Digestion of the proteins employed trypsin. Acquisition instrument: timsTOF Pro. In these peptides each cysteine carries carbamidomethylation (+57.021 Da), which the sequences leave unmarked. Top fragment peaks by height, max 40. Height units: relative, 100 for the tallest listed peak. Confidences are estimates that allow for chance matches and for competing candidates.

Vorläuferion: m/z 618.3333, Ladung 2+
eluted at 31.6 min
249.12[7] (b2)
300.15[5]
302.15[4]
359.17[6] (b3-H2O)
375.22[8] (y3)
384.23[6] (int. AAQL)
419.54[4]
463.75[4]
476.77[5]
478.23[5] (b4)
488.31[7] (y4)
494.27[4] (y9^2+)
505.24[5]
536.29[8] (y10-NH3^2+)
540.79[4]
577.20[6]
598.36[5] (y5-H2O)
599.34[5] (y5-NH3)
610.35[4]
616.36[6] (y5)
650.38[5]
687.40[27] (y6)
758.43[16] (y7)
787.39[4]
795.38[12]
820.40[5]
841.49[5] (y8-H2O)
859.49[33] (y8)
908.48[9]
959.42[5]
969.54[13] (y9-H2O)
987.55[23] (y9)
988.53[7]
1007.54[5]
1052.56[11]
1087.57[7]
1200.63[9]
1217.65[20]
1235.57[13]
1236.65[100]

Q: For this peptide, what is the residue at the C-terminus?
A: K (lysine).

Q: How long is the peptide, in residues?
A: Number of residues: 11.

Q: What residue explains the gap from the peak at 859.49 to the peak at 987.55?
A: For a gap of 128.06, the match is glutamine (Q), with residue mass 128.06.

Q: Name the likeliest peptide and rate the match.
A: FTQTAAQLLDK [99%]